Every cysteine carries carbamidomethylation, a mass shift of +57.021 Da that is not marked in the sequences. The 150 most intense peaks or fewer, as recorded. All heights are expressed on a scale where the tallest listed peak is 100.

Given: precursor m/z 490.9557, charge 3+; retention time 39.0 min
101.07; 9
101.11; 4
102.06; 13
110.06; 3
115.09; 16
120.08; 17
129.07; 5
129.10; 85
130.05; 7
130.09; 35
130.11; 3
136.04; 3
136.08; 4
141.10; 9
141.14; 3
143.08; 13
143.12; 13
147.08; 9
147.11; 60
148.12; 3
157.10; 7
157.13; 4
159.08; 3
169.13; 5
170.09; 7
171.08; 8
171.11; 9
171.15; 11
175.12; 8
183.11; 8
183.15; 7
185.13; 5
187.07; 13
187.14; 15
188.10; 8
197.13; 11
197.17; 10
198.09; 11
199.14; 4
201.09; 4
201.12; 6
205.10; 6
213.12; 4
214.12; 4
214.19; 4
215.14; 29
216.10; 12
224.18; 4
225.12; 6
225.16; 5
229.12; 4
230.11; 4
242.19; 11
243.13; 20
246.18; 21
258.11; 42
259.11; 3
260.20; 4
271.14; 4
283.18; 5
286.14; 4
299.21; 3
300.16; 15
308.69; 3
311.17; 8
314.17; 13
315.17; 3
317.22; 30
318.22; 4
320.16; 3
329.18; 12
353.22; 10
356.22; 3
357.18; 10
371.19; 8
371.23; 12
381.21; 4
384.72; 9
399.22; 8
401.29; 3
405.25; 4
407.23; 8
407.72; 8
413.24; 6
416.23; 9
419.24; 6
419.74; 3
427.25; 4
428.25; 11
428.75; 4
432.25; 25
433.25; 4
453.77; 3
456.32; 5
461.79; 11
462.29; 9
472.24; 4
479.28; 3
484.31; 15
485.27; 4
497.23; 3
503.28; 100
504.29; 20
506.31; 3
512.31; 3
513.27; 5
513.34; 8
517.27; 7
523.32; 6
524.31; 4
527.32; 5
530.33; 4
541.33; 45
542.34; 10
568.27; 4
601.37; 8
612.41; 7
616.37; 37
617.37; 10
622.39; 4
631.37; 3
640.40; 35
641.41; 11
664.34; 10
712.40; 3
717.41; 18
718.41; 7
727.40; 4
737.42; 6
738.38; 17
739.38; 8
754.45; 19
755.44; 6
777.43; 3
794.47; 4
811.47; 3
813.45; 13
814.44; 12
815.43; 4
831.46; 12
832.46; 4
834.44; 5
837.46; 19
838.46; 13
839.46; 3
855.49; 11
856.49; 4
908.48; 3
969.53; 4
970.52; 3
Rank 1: KLEIGVNTLADAVK 99%
Modifications: none
Calculated mass: 1469.8453 Da
Share of listed intensity explained: 70%
Bond coverage: 12 of 13
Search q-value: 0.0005
Observed mass: 1469.845 Da
Stretches of unproven order: K1-L2
Peaks accounted for: 101.11 [a1]; 102.06 [E immonium]; 129.10 [y1-H2O]; 130.09 [y1-NH3]; 130.11 [y1-H2O isotope]; 143.12 [int. IG-CO]; 147.11 [y1]; 148.12 [y1 isotope]; 157.10 [int. GV]; 157.13 [int. LA-CO]; 159.08 [int. AD-CO]; 171.11 [int. IG]; 185.13 [int. LA]; 187.07 [int. AD]; 187.14 [int. TL-CO]; 188.10 [int. NT-CO]; 197.13 [int. TL-H2O]; 198.09 [int. NT-H2O]; 214.12 [int. VN]; 214.19 [a2]; 215.14 [int. TL]; 216.10 [int. NT]; 224.18 [b2-H2O]; 225.12 [int. LE-H2O]; 225.16 [b2-NH3]; 242.19 [b2]; 243.13 [int. LE]; 246.18 [y2]; 258.11 [int. ADA]; 259.11 [int. ADA isotope]; 271.14 [int. GVN]; 286.14 [int. DAV]; 299.21 [y3-H2O]; 300.16 [int. EIG]; 308.69 [y6 2+]; 311.17 [int. NTL-H2O]; 317.22 [y3]; 318.22 [y3 isotope]; 329.18 [int. NTL]; 353.22 [b3-H2O]; 356.22 [int. LEI]; 357.18 [int. ADAV]; 371.19 [int. LADA]; 371.23 [b3]; 399.22 [int. EIGV]; 407.23 [y8-H2O 2+]; 413.24 [int. LEIG]; 419.24 [b8-H2O 2+]; 419.74 [b8-H2O 2+ isotope]; 428.25 [b8 2+]; 428.75 [b8 2+ isotope]; 432.25 [y4]; 433.25 [y4 isotope]; 456.32 [a4]; 484.31 [b4]; 503.28 [y5]; 504.29 [y5 isotope]; 513.34 [a5]; 523.32 [b5-H2O]; 524.31 [b5-NH3]; 541.33 [b5]; 542.34 [b5 isotope]; 612.41 [a6]; 616.37 [y6]; 617.37 [y6 isotope]; 622.39 [b6-H2O]; 640.40 [b6]; 641.41 [b6 isotope]; 717.41 [y7]; 718.41 [y7 isotope]; 737.42 [b7-NH3]; 754.45 [b7]; 813.45 [y8-H2O]; 831.46 [y8]; 832.46 [y8 isotope]; 855.49 [b8]; 969.53 [y10-H2O]; 970.52 [y10-H2O isotope]

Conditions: Enzyme used for proteolysis: trypsin. These are HCD spectra acquired on Q Exactive HF.